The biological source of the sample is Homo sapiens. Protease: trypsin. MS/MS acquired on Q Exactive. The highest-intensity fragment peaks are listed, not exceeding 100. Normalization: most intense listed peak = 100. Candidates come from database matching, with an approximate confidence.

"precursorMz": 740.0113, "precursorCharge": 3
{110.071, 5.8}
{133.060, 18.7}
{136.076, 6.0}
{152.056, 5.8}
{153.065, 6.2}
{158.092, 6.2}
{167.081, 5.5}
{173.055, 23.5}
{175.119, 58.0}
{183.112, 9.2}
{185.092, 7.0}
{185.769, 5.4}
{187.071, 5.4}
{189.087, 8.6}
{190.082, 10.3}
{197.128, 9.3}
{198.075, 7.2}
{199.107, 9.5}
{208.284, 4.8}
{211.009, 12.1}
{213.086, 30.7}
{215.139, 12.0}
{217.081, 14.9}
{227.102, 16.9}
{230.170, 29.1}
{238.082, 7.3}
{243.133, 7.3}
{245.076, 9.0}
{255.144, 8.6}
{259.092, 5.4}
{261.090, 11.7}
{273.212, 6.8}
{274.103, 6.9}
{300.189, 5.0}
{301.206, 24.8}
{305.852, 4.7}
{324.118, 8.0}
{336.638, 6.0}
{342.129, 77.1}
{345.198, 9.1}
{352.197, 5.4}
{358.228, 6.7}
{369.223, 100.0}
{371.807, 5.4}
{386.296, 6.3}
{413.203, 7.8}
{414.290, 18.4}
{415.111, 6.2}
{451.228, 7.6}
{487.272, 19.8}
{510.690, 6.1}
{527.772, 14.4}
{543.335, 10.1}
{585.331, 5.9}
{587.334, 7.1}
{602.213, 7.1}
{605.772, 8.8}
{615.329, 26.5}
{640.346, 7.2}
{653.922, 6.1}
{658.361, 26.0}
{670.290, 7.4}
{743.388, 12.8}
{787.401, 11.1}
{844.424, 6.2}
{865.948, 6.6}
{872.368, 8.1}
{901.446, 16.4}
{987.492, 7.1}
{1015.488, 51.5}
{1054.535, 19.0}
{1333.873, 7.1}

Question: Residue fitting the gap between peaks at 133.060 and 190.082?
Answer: gap=57.022; residue=glycine (G); residue mass=57.021

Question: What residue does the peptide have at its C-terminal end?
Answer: Residue: asparagine (N).

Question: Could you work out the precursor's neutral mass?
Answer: Applying (m/z − 1.00728) × 3 yields 2217.012 Da.

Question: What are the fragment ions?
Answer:
m/z 133.060: y1
m/z 190.082: y2
m/z 301.206: b1
m/z 414.290: b2
m/z 543.335: b3
m/z 658.361: b4
m/z 787.401: b5
m/z 844.424: b6
m/z 901.446: b7
m/z 1015.488: b8
m/z 173.055: y2-NH3
m/z 640.346: b4-H2O
m/z 273.212: a1
m/z 386.296: a2
m/z 987.492: a8
m/z 274.103: int. SEG
m/z 324.118: int. PDE-H2O
m/z 342.129: int. PDE
m/z 230.170: tag ion

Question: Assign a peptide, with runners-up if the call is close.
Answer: (tmt)-AIEDEGGNPDEIEITSEGN, probability 0.99